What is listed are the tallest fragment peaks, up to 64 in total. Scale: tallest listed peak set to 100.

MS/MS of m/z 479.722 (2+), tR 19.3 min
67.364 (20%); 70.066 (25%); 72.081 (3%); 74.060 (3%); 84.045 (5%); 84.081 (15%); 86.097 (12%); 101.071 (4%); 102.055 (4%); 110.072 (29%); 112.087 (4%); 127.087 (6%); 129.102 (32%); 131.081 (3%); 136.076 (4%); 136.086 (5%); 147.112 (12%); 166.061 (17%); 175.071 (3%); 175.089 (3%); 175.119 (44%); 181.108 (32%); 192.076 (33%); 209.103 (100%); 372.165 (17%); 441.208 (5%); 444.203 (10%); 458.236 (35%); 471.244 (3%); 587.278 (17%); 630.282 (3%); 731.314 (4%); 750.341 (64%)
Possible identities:
  AHYEPADR	firm
PTMs: none; Formula: C41H59N13O14; Monoisotopic mass: 957.4304 Da; Share of listed intensity explained: 68%; Cleavages seen: 5 of 7; Protein match: Mitogen-activated protein kinase kinase kinase kinase 4 (MAP4K4, O95819); Residues the ladder does not order: P5-D7
Peak labels: 209.103 b2 | 750.341 y6 | 175.119 y1 | 458.236 y4 | 181.108 a2 | 110.072 imm(H) | 70.066 imm(P) | 372.165 b3 | 587.278 y5 | 444.203 y7(2+) | 441.208 y4-17 | 84.045 imm(E-18) | 102.055 imm(E) | 112.087 imm(R-17) | 136.076 imm(Y)

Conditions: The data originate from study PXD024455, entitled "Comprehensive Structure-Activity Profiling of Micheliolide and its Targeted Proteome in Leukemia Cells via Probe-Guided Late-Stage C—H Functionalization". The sample comes from Homo sapiens. Conditions of this sample: strain: M9-ENL1; material: cell lysate; extract: neutravidin pull-down with biotinylated micheliolide probe. Digestion protease: trypsin. Fragmentation: HCD; instrument: Q Exactive Plus.